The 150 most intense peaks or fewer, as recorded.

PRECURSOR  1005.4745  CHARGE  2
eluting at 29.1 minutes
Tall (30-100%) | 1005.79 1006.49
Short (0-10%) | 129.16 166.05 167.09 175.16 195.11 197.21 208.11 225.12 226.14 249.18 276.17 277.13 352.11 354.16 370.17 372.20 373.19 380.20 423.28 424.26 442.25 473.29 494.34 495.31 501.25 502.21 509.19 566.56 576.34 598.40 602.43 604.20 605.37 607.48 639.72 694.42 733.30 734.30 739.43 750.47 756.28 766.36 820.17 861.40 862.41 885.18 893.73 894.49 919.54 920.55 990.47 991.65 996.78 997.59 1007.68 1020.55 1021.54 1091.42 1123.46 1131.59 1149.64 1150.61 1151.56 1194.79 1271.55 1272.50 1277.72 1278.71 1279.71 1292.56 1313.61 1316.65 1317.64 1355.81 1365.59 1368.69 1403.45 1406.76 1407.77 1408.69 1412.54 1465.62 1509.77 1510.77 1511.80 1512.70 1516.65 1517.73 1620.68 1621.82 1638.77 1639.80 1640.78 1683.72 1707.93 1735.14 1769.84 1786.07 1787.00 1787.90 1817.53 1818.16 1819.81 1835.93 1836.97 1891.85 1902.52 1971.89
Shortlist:
1. SHFECEKETPQSLAFTR | almost certain
Elemental formula: C87H132N24O29S; Precursor mass error: +1.6 ppm; Matched intensity: 36%; Backbone bonds with an ion: 14 of 16; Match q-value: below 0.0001; Protein's organism: Mus musculus
Assignments: 175.16: y1, 197.21: a2, 208.11: b2-NH3, 225.12: b2, 276.17: y2, 354.16: b3-H2O, 372.20: b3, 373.19: b3 M+1, 423.28: y3, 424.26: y3 M+1, 473.29: a4, 494.34: y4, 495.31: y4 M+1, 501.25: b4, 502.21: b4 M+1, 576.34: a5, 604.20: b5, 605.37: b5 M+1, 607.48: y5, 694.42: y6, 733.30: b6, 734.30: b6 M+1, 820.17: y14++, 861.40: b7, 862.41: b7 M+1, 893.73: y15++, 919.54: y8, 920.55: y8 M+1, 990.47: b8, 996.78: p-H2O++, 1020.55: y9, 1021.54: y9 M+1, 1091.42: b9, 1131.59: y10-H2O, 1149.64: y10, 1150.61: y10 M+1, 1277.72: y11, 1278.71: y11 M+1, 1316.65: b11, 1317.64: b11 M+1, 1406.76: y12, 1407.77: y12 M+1, 1509.77: y13, 1510.77: y13 M+1, 1516.65: b13, 1517.73: b13 M+1, 1638.77: y14, 1639.80: y14 M+1, 1835.93: b16

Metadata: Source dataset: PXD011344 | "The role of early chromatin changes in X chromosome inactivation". Origin (species): Mus musculus. The sample: strain: TX1072 female embryonic stem cell line or derived clone; material: embryonic stem cell nuclear extract; extract: anti-FLAG immunoprecipitation, on-bead digest. The proteins underwent trypsin digestion. Fragmentation by HCD; spectra measured on Orbitrap Fusion. Low-resolution MS/MS; allow 0.5 m/z on fragment masses.